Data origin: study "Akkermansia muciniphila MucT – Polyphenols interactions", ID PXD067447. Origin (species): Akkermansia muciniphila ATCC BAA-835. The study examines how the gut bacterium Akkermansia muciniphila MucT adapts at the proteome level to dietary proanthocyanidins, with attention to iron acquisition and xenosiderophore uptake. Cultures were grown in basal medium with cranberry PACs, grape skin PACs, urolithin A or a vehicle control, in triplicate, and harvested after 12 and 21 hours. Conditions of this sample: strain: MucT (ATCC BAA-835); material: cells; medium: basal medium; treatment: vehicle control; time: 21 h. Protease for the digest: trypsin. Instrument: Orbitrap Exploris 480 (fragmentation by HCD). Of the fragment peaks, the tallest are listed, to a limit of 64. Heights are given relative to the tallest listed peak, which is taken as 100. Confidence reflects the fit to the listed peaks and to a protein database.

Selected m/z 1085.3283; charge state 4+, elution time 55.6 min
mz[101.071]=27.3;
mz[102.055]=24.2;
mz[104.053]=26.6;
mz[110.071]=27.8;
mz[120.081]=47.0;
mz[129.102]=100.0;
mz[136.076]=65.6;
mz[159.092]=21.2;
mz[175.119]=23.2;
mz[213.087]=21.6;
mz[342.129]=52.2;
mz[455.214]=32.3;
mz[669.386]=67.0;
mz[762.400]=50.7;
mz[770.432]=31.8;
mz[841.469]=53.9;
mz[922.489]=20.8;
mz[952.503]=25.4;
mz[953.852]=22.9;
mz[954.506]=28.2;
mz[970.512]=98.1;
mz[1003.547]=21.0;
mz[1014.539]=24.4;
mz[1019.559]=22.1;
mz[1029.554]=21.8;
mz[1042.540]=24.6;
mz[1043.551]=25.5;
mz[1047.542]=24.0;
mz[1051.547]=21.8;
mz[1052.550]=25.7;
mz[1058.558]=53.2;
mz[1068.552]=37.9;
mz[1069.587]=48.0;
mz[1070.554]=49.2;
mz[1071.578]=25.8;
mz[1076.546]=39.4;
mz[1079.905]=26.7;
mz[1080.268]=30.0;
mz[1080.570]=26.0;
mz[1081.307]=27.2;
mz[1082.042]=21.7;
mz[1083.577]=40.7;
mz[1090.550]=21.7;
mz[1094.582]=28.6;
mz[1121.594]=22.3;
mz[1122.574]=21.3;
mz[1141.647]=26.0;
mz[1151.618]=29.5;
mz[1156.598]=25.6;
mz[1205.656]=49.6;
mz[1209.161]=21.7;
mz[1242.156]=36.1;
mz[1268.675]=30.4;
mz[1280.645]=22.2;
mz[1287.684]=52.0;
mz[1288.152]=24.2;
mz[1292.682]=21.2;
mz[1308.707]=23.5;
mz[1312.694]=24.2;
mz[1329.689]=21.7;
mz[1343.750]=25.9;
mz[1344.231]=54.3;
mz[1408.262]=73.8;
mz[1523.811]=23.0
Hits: {"SATKGDGIQLSPPVIFSLERAIEYIEPDELVEATPHFIR": "fairly confident, 90%"}
Mods: none
Elemental formula: C197H309N49O61
Intensity explained: 48%
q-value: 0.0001
From protein: Large ribosomal subunit assembly factor BipA (bipA, B2UQ24)
Precursor neutral mass: 4337.284 Da
Order not fixed by the main ion series: S1-S11, V14-R20, A21-E23, Y24-I25, P27-L30, P35-I38
Fragment annotation:
- 970.512: y8
- 1408.262: b26^2+
- 669.386: y5
- 136.076: imm(Y)
- 841.469: y7
- 1058.558: b11
- 342.129: internal EPD
- 762.400: y13^2+
- 1205.656: b23^2+
- 1069.587: y9
- 120.081: imm(F)
- 455.214: internal IEPD
- 770.432: y6
- 954.506: b10-NH3
- 110.071: imm(H)
- 101.071: imm(Q)
- 1343.750: b25^2+
- 1052.550: y9-NH3
- 952.503: y8-H2O
- 102.055: imm(E)
- 175.119: y1
- 1523.811: y13
- 1121.594: y19^2+
- 1029.554: y26^3+
- 1090.550: b30^3+
- 213.087: internal PD